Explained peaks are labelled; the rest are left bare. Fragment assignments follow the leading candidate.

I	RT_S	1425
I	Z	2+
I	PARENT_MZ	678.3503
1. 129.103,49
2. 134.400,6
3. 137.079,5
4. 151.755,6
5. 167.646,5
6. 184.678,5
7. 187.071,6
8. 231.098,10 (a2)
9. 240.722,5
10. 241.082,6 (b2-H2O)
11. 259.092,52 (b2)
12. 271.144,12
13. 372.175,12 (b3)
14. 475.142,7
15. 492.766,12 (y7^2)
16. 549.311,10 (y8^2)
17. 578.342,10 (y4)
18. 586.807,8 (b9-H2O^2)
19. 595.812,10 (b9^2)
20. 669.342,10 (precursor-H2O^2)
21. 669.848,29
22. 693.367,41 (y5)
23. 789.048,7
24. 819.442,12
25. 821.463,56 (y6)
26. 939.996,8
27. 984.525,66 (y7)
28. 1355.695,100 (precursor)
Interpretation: EEIYKDRQKF
Chance of being right: 99%
Molecular formula: C61H94N16O19; Mass error: -1.5 ppm; Neutral mass: 1354.686 Da

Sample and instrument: Organism of origin: Homo sapiens. Tumor homogenized in CHAPS lysis buffer; MHC class I peptides immunoprecipitated with W6/32 antibody beads, dried; nano-LC C18 56-min gradient on Q Exactive HF, data-dependent top-20 MS/MS. Experimental condition: material: ovarian tumor tissue; clinical group: high-grade serous ovarian carcinoma; extract: MHC class I immunoprecipitated peptides (W6/32). No protease was added before measurement. Instrument | Q Exactive HF.